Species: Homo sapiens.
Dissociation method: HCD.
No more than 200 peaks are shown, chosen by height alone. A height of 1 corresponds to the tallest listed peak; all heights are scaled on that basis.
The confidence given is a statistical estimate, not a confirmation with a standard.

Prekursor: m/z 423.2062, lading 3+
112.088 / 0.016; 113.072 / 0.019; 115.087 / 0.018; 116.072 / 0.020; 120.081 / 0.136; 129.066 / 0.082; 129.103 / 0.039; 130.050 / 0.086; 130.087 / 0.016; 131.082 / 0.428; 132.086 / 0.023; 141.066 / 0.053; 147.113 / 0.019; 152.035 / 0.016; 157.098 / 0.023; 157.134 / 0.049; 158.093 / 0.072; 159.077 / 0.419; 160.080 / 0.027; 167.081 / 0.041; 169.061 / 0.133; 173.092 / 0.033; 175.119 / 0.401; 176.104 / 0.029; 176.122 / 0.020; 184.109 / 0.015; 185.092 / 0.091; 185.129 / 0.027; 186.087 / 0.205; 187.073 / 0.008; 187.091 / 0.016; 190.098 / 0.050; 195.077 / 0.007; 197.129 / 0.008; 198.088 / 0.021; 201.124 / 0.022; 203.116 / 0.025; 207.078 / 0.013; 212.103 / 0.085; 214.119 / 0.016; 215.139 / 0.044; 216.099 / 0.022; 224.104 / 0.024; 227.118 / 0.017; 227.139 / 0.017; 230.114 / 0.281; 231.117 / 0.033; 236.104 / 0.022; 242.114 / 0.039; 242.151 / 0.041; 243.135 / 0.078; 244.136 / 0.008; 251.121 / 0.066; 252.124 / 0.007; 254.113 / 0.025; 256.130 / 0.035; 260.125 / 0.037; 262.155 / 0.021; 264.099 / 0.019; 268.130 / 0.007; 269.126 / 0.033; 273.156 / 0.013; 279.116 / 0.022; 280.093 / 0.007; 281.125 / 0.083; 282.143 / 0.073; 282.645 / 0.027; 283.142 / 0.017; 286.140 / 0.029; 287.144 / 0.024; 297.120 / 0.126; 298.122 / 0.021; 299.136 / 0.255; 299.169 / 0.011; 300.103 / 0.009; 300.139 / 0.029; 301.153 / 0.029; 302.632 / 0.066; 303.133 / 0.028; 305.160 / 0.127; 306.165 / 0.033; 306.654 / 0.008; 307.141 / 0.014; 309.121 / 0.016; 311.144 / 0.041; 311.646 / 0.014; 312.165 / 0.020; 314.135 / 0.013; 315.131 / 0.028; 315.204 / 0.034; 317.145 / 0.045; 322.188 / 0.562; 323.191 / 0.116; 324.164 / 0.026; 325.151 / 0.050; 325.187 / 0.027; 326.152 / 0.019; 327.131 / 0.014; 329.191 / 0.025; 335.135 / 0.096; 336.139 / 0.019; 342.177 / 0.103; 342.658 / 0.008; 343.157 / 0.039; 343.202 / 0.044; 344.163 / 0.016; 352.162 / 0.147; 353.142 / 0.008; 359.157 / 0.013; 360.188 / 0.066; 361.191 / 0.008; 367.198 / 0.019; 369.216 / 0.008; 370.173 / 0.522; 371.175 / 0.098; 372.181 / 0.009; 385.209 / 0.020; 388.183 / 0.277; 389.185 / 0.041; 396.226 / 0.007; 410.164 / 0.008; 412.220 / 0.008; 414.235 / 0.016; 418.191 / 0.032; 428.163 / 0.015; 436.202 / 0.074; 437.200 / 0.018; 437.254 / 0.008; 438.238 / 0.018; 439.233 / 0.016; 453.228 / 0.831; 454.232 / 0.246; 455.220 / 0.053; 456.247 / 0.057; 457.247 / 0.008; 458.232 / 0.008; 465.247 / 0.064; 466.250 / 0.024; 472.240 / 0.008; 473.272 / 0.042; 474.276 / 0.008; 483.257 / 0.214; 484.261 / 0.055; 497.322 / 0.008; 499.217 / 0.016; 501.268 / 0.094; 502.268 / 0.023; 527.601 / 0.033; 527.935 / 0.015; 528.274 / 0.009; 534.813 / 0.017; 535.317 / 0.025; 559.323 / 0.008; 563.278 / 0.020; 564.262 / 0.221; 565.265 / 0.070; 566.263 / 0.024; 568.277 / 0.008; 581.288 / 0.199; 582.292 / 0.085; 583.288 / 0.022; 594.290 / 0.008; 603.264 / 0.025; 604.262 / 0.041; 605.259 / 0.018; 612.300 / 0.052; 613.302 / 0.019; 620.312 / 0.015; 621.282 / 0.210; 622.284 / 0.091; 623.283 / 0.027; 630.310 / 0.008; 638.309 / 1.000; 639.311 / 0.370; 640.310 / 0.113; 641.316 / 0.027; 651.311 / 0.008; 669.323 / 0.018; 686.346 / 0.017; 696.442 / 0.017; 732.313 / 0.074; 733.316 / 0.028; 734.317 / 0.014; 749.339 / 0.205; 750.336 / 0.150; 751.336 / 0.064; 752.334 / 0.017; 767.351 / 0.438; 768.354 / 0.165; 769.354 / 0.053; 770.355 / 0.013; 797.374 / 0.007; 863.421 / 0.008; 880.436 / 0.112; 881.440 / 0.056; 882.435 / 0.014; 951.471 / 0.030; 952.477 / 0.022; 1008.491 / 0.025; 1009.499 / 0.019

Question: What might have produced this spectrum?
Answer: SATGALEGQMFR (prob. 99%)

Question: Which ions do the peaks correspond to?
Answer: 175.12 (y1); 322.19 (y2); 453.23 (y3); 227.12 (y3^2+); 581.29 (y4); 638.31 (y5); 767.35 (y6); 880.44 (y7); 951.47 (y8); 1008.49 (y9); 159.08 (b2); 260.13 (b3); 317.15 (b4); 388.18 (b5); 501.27 (b6); 630.31 (b7); 158.09 (y1-NH3); 305.16 (y2-NH3); 436.20 (y3-NH3); 563.28 (y4-H2O); 564.26 (y4-NH3); 621.28 (y5-NH3); 311.14 (y5-NH3^2+); 749.34 (y6-H2O); 141.07 (b2-H2O); 242.11 (b3-H2O); 299.14 (b4-H2O); 370.17 (b5-H2O); 483.26 (b6-H2O); 612.30 (b7-H2O); 669.32 (b8-H2O); 797.37 (b9-H2O); 131.08 (a2); 360.19 (a5); 473.27 (a6); 129.07 (int GA); 157.13 (int AL-CO); 169.06 (int EG-H2O); 173.09 (int AT); 185.13 (int AL); 186.09 (int GQ); 187.07 (int EG); 212.10 (int ATG-H2O); 215.14 (int LE-CO); 230.11 (int ATG); 242.15 (int GAL); 243.14 (int LE); 251.12 (int MF-CO); 279.12 (int MF); 297.12 (int EGQ-H2O); 301.15 (int ATGA); 315.13 (int EGQ); 112.09 (imm. R-NH3); 120.08 (imm. F); 132.09 (a2 M+1); 160.08 (b2 M+1); 176.12 (y1 M+1); 187.09 (int GQ M+1); 231.12 (int ATG M+1); 244.14 (int LE M+1); 252.12 (int MF-CO M+1); 298.12 (int EGQ-H2O M+1); 300.14 (b4-H2O M+1); 306.17 (y2-NH3 M+1); 311.65 (y5-NH3^2+ M+1); 323.19 (y2 M+1); 361.19 (a5 M+1); 371.18 (b5-H2O M+1); 372.18 (b5-H2O M+2); 389.19 (b5 M+1); 454.23 (y3 M+1); 474.28 (a6 M+1); 484.26 (b6-H2O M+1); 502.27 (b6 M+1); 565.27 (y4-NH3 M+1); 566.26 (y4-NH3 M+2); 582.29 (y4 M+1); 613.30 (b7-H2O M+1); 622.28 (y5-NH3 M+1); 623.28 (y5-NH3 M+2); 639.31 (y5 M+1); 640.31 (y5 M+2); 641.32 (y5 M+3); 750.34 (y6-H2O M+1); 751.34 (y6-H2O M+2); 752.33 (y6-H2O M+3); 768.35 (y6 M+1); 769.35 (y6 M+2); 770.36 (y6 M+3); 881.44 (y7 M+1); 952.48 (y8 M+1); 1009.50 (y9 M+1)

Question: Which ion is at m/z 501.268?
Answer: Peak m/z 501.268 -> b6: the first 6 residues (SATGAL), charge 1+.

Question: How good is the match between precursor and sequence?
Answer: theoretical_mz=423.2082; error=-4.6 ppm.